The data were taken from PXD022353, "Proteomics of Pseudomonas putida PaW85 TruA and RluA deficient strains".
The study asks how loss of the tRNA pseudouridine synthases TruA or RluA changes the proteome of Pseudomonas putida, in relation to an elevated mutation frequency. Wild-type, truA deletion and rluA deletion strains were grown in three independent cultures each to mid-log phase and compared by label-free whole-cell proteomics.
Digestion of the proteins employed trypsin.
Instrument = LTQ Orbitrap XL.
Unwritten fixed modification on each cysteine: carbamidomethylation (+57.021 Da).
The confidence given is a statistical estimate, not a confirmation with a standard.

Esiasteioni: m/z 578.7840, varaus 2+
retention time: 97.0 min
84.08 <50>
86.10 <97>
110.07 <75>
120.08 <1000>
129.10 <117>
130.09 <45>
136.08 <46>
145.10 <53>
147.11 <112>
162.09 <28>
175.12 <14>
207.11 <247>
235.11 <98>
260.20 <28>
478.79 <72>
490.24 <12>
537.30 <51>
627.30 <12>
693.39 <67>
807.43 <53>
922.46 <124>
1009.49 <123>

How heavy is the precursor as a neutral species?
1155.553 Da, the result of (m/z minus 1.00728) times 2.

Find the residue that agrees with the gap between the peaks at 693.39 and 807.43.
The gap equals 114.04 and corresponds to asparagine (N), which has a residue mass of 114.04.

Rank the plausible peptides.
FSDNGVNYIK (prob. 99%)

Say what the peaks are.
84.08 is Imm-K-NH3 | 86.10 is Imm-L/I | 120.08 is Imm-F | 129.10 is y(1)-H2O | 130.09 is y(1)-NH3 | 136.08 is Imm-Y | 147.11 is y(1) | 207.11 is a(2) | 235.11 is b(2) | 260.20 is y(2) | 537.30 is y(4) | 693.39 is y(6) | 807.43 is y(7) | 922.46 is y(8) | 1009.49 is y(9)

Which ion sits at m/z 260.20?
m/z: 260.20 | Ion: y(2) | Description: the last 2 residues (IK), charge 1+